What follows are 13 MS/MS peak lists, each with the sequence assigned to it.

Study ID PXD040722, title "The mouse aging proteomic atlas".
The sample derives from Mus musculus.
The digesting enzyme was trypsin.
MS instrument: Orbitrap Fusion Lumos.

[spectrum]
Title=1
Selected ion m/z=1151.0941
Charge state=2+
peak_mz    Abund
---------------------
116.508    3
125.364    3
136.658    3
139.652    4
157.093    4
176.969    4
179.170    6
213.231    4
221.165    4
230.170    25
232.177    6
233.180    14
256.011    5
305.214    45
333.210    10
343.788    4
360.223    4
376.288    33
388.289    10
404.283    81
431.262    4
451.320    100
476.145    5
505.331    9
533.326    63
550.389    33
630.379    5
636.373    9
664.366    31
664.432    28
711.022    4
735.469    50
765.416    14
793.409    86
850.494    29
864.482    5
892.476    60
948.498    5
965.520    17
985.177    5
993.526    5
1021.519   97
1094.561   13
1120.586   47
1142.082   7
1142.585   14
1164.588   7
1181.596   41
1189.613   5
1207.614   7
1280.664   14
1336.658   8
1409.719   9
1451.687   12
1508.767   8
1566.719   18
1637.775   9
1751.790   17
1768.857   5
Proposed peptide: (+304.21)-VEMEVEVSEDDANVK(+304.21)
Estimated confidence: 0.99
Competing matches: none close
Modifications: a TMTpro tag on the N-terminus and a TMTpro tag on K15 | Molecular formula: C85[13C]14H163N19[15N]4O36S | Matched intensity: 87% | Cleavages seen: 14 of 14
Peak assignments: intact tag (305.214); a1 (376.288); b1 (404.283); y1 (451.320); a2 (505.331); b2 (533.326); y2 (550.389); a3 (636.373); b3 (664.366); y3 (664.432); y4 (735.469); a4 (765.416); b4 (793.409); y5 (850.494); a5 (864.482); b5 (892.476); y6-NH3 (948.498); y6 (965.520); a6 (993.526); b6 (1021.519); y7 (1094.561); b7 (1120.586); precursor-H2O(2+) (1142.082); precursor-NH3(2+) (1142.585); y8 (1181.596); b8-H2O (1189.613); b8 (1207.614); y9 (1280.664); b9 (1336.658); y10 (1409.719); b10 (1451.687); y11 (1508.767); b11 (1566.719); b13 (1751.790); y13 (1768.857)

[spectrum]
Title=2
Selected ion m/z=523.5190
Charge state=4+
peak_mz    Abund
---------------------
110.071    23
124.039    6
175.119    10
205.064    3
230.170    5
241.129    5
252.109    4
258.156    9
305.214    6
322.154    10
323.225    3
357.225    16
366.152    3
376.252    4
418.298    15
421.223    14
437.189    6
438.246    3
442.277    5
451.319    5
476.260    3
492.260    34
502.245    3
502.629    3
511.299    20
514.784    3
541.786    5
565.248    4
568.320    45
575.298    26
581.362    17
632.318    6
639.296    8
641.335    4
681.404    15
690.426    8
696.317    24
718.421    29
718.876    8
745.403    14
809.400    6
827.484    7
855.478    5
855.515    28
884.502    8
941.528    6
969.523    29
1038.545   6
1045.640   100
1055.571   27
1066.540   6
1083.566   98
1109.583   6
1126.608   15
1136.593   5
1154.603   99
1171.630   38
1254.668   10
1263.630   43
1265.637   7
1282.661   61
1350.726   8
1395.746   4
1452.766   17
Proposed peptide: (+304.21)-LYHHNNAQLGM(+15.99)AVM(+15.99)R
Estimated confidence: 0.99
Competing matches: none close
Modifications: a TMTpro tag on the N-terminus, oxidation on M11 and oxidation on M14 | Molecular formula: C83[13C]7H144N26[15N]2O25S2 | Matched intensity: 64% | Cleavages seen: 14 of 14
Peak assignments: imm(H) (110.071); y1 (175.119); internal-GM(+15.99) (205.064); internal-HN (252.109); y2-CH4SO (258.156); intact tag (305.214); y2 (322.154); y3-CH4SO (357.225); internal-HNN (366.152); b1 (418.298); y3 (421.223); internal-HNNA (437.189); b5-H2O(2+) (476.260); y4 (492.260); y5-CH4SO (575.298); b2 (581.362); y6-CH4SO (632.318); y5 (639.296); a3 (690.426); y6 (696.317); b3 (718.421); y7-CH4SO (745.403); y7 (809.400); a4 (827.484); b4 (855.478); a5 (941.528); b5 (969.523); a6 (1055.571); b6-NH3 (1066.540); b6 (1083.566); a7 (1126.608); b7-H2O (1136.593); b7 (1154.603); a8 (1254.668); b8-NH3 (1265.637); b8 (1282.661); b9 (1395.746); b10 (1452.766)

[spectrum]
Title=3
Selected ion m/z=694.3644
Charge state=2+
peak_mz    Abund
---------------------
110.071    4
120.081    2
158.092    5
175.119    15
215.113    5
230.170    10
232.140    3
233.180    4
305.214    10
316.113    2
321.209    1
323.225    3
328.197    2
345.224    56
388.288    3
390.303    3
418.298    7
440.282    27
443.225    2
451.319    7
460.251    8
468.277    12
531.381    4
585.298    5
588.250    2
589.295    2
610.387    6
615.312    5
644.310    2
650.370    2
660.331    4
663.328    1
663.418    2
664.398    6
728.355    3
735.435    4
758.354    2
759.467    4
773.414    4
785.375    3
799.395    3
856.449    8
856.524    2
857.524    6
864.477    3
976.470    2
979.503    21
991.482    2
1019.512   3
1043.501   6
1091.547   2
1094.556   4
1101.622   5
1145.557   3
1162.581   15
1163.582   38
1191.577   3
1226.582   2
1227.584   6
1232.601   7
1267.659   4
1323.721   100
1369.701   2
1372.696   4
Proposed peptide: (+304.21)-YM(+15.99)IAEDLGR
Estimated confidence: 0.99
Competing matches: none close
Modifications: a TMTpro tag on the N-terminus and oxidation on M2 | Molecular formula: C54[13C]7H99N13[15N]2O19S | Matched intensity: 42% | Cleavages seen: 8 of 8
Peak assignments: y1-NH3 (158.092); y1 (175.119); y2-NH3 (215.113); y2 (232.140); intact tag (305.214); internal-AED (316.113); y3-NH3 (328.197); y3 (345.224); a1 (440.282); y4-NH3 (443.225); y4 (460.251); b1 (468.277); y5 (589.295); b2 (615.312); y6 (660.331); b3-CH4SO (664.398); b4-CH4SO (735.435); y7 (773.414); y8-CH4SO (856.449); b5-CH4SO (864.477); b6-CH4SO (979.503); b6 (1043.501)

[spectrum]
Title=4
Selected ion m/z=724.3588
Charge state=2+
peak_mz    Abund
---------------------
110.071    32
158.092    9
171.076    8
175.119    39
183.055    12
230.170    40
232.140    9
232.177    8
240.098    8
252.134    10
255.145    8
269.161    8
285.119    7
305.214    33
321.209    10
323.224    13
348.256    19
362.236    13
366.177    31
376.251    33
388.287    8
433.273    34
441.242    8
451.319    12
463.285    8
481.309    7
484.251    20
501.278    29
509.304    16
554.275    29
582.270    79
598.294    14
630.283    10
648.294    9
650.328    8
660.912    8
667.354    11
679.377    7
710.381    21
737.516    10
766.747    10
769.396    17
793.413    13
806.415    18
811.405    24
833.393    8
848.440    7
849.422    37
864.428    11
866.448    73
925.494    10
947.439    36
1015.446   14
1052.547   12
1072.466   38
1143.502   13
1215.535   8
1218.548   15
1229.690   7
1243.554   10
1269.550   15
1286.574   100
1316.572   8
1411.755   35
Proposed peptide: [+304.2071]-AGC[+45.9877]PPGNPTAGR
Estimated confidence: 0.90
Competing matches: none close
Peak assignments: y1-NH3 (158.092); y1 (175.119); y2 (232.140); internal-PPG (252.134); intact tag (305.214); a1 (348.256); internal-PPGN (366.177); b1 (376.251); b2 (433.273); y5-NH3 (484.251); y5 (501.278); a3 (554.275); b3 (582.270); y6-NH3 (598.294); y8 (769.396); b6 (833.393); y9-H2O (848.440); y9-NH3 (849.422); y9 (866.448); b7 (947.439); y10 (1015.446); y11 (1072.466)

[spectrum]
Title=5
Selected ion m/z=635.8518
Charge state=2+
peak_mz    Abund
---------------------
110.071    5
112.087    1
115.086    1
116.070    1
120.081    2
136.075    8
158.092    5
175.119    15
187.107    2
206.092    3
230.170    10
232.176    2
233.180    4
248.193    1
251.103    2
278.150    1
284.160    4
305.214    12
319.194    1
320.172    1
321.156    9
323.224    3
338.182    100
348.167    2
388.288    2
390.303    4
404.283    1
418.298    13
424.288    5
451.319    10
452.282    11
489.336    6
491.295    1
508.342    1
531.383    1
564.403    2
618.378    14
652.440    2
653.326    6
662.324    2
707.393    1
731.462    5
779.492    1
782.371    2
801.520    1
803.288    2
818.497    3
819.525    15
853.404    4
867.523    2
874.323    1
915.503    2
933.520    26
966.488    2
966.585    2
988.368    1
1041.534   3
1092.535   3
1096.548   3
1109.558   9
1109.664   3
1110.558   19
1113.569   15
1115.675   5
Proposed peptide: (+304.21)-LAELSDYR
Estimated confidence: 0.99
Competing matches: none close
Modifications: a TMTpro tag on the N-terminus | Molecular formula: C50[13C]7H92N12[15N]2O18 | Matched intensity: 58% | Cleavages seen: 7 of 7
Peak assignments: imm(R-NH3) (112.087); imm(Y) (136.075); y1-NH3 (158.092); y1 (175.119); intact tag (305.214); y2-H2O (320.172); y2-NH3 (321.156); y2 (338.182); a1 (390.303); b1 (418.298); b2 (489.336); b3 (618.378); y5 (653.326); b4 (731.462); y6 (782.371); b5 (818.497); y7 (853.404); b6-H2O (915.503); b6 (933.520)

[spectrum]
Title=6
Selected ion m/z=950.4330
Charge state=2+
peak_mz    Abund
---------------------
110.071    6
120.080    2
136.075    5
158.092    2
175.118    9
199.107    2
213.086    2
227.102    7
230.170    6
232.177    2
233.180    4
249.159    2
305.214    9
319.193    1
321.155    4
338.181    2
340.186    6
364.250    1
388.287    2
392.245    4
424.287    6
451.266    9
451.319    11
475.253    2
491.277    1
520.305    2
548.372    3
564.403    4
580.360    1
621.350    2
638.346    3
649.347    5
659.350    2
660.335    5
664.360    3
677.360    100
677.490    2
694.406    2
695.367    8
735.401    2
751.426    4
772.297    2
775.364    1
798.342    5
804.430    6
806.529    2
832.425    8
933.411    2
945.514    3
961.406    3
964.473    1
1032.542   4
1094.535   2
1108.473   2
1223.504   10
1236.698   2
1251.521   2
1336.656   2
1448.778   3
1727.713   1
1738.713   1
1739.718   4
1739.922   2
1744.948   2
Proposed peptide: [+304.2071]-SQEC[+45.9877]YFDPELYR
Estimated confidence: 0.90
Competing matches: none close
Peak assignments: imm(F) (120.080); imm(Y) (136.075); y1-NH3 (158.092); y1 (175.118); internal-PE-CO (199.107); internal-DP (213.086); internal-PE (227.102); intact tag (305.214); y2-NH3 (321.155); y2 (338.181); internal-PEL (340.186); a1 (364.250); b1 (392.245); y3 (451.266); b2 (520.305); a3 (621.350); b3 (649.347); y5-H2O (659.350); y5-NH3 (660.335); y5 (677.360); y6-NH3 (775.364); b4 (798.342); a5 (933.411); b5 (961.406); b6 (1108.473); b7 (1223.504); y9 (1251.521)

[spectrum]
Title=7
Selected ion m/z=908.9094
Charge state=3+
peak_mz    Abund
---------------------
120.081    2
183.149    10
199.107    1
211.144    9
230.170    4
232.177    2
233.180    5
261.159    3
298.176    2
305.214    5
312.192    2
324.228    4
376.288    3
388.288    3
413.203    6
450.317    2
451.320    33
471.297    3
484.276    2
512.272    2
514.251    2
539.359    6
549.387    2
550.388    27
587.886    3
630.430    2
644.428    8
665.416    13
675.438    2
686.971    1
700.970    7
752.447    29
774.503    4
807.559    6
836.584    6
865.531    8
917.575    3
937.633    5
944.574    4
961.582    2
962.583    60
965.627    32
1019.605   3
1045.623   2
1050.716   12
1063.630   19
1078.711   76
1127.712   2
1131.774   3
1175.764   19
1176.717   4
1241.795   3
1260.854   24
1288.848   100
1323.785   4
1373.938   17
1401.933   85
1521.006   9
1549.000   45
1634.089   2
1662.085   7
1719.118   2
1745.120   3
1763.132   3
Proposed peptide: (+304.21)-VK(+304.21)ELPLIFITPLSDVK(+304.21)
Estimated confidence: 0.99
Competing matches: none close
Modifications: a TMTpro tag on the N-terminus, a TMTpro tag on K2 and a TMTpro tag on K16 | Molecular formula: C111[13C]21H221N21[15N]6O32 | Matched intensity: 90% | Cleavages seen: 14 of 15
Peak assignments: imm(F) (120.081); internal-LP-CO (183.149); internal-TP (199.107); internal-LP (211.144); internal-IF (261.159); internal-PLS (298.176); intact tag (305.214); internal-ITP (312.192); internal-LPL (324.228); a1 (376.288); internal-PLSD (413.203); y1 (451.320); internal-PLIF (471.297); internal-PLSDV (512.272); y2 (550.388); y3 (665.416); internal-K(+304.21)EL (675.438); y4 (752.447); b2 (836.584); y5 (865.531); a3 (937.633); y6-H2O (944.574); y6 (962.583); b3 (965.627); y7-H2O (1045.623); a4 (1050.716); y7 (1063.630); b4 (1078.711); b5 (1175.764); y8 (1176.717); a6 (1260.854); b6 (1288.848); y9 (1323.785); a7 (1373.938); b7 (1401.933); a8 (1521.006); b8 (1549.000); a9 (1634.089); b9 (1662.085); b10-H2O (1745.120); b10 (1763.132)

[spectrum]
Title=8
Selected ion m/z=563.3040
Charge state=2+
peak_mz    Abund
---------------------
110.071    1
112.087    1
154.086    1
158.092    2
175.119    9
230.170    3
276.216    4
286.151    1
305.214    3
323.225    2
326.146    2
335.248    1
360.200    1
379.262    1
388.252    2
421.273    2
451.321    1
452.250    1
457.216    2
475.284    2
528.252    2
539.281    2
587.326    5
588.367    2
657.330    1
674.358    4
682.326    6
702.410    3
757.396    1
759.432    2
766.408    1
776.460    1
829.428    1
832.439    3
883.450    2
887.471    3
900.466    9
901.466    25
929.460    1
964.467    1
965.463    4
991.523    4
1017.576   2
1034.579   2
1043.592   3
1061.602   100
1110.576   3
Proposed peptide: (+304.21)-M(+15.99)SLNGQR
Estimated confidence: 0.90
Competing matches: none close
Modifications: a TMTpro tag on the N-terminus and oxidation on M1 | Molecular formula: C39[13C]7H81N13[15N]2O15S | Matched intensity: 18% | Cleavages seen: 4 of 6
Peak assignments: imm(R-NH3) (112.087); y1-NH3 (158.092); y1 (175.119); y2-NH3 (286.151); intact tag (305.214); y3 (360.200); b1 (452.250); y4-NH3 (457.216); b2-CH4SO (475.284); b2 (539.281); y5 (587.326); b3-CH4SO (588.367); y6-NH3 (657.330); y6 (674.358); b4-CH4SO (702.410); b5-CH4SO (759.432); b4 (766.408)

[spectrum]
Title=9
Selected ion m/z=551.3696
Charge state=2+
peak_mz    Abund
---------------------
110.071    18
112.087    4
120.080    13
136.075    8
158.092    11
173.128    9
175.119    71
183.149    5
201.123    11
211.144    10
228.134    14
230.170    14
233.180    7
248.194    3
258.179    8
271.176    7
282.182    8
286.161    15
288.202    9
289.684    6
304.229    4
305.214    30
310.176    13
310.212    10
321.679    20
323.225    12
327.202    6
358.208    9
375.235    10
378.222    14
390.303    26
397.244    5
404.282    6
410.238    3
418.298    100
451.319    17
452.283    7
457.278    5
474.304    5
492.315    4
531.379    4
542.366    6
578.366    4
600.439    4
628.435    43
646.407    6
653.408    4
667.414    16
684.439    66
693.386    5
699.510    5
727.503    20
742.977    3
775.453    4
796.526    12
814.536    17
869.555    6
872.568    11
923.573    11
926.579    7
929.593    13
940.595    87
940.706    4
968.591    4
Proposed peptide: (+304.21)-LPLVSLR
Estimated confidence: 0.95
Competing matches: none close
Modifications: a TMTpro tag on the N-terminus | Molecular formula: C45[13C]7H93N11[15N]2O12 | Matched intensity: 57% | Cleavages seen: 5 of 6
Peak assignments: imm(R-NH3) (112.087); y1-NH3 (158.092); internal-SL-CO (173.128); y1 (175.119); internal-PL-CO (183.149); internal-SL (201.123); internal-PL (211.144); y2-NH3 (271.176); y2 (288.202); intact tag (305.214); internal-PLV (310.212); y3-NH3 (358.208); y3 (375.235); a1 (390.303); internal-PLVS (397.244); b1 (418.298); y4-NH3 (457.278); y4 (474.304); precursor-H2O(2+) (542.366); a3 (600.439); b3 (628.435); y6-NH3 (667.414); y6 (684.439); a4 (699.510); b4 (727.503); b5-H2O (796.526); b5 (814.536)

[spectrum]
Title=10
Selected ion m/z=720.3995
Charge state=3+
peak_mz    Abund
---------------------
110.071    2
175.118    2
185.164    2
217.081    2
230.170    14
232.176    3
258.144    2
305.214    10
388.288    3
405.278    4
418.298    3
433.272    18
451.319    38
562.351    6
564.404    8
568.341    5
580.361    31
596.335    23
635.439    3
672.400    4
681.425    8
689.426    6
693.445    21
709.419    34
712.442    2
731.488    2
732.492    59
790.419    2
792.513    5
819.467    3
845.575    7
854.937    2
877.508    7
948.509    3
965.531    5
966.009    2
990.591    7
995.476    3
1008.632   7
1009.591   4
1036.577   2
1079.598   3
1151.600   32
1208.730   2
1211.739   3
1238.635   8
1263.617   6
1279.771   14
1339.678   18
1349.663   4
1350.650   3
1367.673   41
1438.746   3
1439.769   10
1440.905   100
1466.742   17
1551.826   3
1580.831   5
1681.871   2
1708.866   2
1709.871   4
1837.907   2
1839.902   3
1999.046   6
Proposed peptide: (+304.21)-LRDFEADSEVIEK(+304.21)
Estimated confidence: 0.99
Competing matches: none close
Modifications: a TMTpro tag on the N-terminus and a TMTpro tag on K13 | Molecular formula: C83[13C]14H157N19[15N]4O31 | Matched intensity: 41% | Cleavages seen: 10 of 12
Peak assignments: intact tag (305.214); b1 (418.298); y1 (451.319); y2-H2O (562.351); y2 (580.361); b3-NH3 (672.400); b3 (689.426); y3 (693.445); b11(2+) (790.419); y4 (792.513); b4-NH3 (819.467); b12(2+) (854.937); b5-NH3 (948.509); b5 (965.531); b6 (1036.577); b7 (1151.600); b8 (1238.635); a9 (1339.678); b9-H2O (1349.663); b9-NH3 (1350.650); b9 (1367.673); a10 (1438.746); b10 (1466.742); b12 (1708.866); b12 isotope (1709.871)

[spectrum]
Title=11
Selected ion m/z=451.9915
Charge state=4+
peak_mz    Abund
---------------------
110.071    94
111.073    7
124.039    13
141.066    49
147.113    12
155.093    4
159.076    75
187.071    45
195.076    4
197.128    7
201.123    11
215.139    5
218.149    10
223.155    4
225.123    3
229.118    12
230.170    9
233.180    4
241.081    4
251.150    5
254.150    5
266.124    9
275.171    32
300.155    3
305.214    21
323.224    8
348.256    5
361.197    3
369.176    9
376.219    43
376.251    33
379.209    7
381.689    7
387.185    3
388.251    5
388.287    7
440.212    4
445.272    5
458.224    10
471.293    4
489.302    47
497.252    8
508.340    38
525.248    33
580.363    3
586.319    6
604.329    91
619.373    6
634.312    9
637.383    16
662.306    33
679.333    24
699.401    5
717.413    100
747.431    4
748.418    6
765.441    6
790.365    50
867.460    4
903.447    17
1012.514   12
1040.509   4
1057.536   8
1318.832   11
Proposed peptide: [+304.2071]-AC[+45.9877]HQLHQEGK[+304.2071]
Estimated confidence: 0.90
Competing matches: none close
Peak assignments: imm(H) (110.071); imm(H) isotope (111.073); intact tag (305.214); a1 (348.256); b1 (376.251); internal-HQL (379.209); a2 (497.252); y2 (508.340); b2 (525.248); y3-H2O (619.373); a3 (634.312); y3 (637.383); b3 (662.306); y4-H2O (747.431); y4-NH3 (748.418); y4 (765.441); b4 (790.365); b5 (903.447); a6 (1012.514); b6 (1040.509)

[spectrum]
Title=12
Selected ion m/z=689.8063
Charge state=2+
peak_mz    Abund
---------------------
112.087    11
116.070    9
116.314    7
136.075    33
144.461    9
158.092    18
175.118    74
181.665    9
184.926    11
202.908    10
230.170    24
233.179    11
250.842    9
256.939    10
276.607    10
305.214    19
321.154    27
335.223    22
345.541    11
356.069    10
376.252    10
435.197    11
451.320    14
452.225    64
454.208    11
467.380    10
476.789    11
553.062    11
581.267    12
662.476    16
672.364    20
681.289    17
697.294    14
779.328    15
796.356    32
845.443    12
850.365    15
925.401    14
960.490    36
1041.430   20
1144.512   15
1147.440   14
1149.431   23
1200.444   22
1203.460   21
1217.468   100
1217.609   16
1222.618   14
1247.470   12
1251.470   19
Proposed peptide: [+304.2071]-C[+45.9877]ENTEGGYR
Estimated confidence: 0.90
Competing matches: none close
Peak assignments: imm(R-NH3) (112.087); imm(Y) (136.075); y1-NH3 (158.092); y1 (175.118); intact tag (305.214); y2-NH3 (321.154); y4-NH3 (435.197); y4 (452.225); b1 (454.208); y5 (581.267); precursor-NH3(2+) (681.289); b3 (697.294); y7-NH3 (779.328); y7 (796.356); y8 (925.401); b7 (1041.430)

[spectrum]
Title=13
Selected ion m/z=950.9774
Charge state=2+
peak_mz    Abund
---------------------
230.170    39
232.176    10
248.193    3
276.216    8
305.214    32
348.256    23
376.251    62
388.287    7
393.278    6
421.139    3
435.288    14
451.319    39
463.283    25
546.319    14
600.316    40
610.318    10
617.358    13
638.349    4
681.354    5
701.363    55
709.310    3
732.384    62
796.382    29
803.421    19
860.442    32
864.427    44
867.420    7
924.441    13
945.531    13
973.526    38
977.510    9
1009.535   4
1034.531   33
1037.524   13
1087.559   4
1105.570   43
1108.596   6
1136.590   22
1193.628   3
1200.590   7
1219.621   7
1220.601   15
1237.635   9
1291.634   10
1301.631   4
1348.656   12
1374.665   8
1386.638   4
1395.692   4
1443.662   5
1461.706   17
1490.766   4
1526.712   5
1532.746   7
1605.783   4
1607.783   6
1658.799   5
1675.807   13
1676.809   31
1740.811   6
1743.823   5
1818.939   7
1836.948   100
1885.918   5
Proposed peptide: [+304.2071]-ASM[+15.9949]ADAGLYTC[+45.9877]K[+304.2071]
Estimated confidence: 0.90
Competing matches: none close
Peak assignments: intact tag (305.214); a1 (348.256); b1 (376.251); internal-SM[+15.9949]AD (421.139); a2 (435.288); y1 (451.319); b2 (463.283); b3-CH4SO (546.319); y2 (600.316); b3 (610.318); b4-CH4SO (617.358); b4 (681.354); y3 (701.363); b5-CH4SO (732.384); b5 (796.382); b6-CH4SO (803.421); b7-CH4SO (860.442); y4 (864.427); b6 (867.420); b7 (924.441); b8-CH4SO (973.526); y5 (977.510); a8 (1009.535); y6 (1034.531); b8 (1037.524); y7-H2O (1087.559); y7 (1105.570); b9-CH4SO (1136.590); b9 (1200.590); y8 (1220.601); b10-CH4SO (1237.635); y9 (1291.634); b10 (1301.631); y10-CH4SO (1374.665); b11-CH4SO (1386.638); y11-CH4SO (1461.706)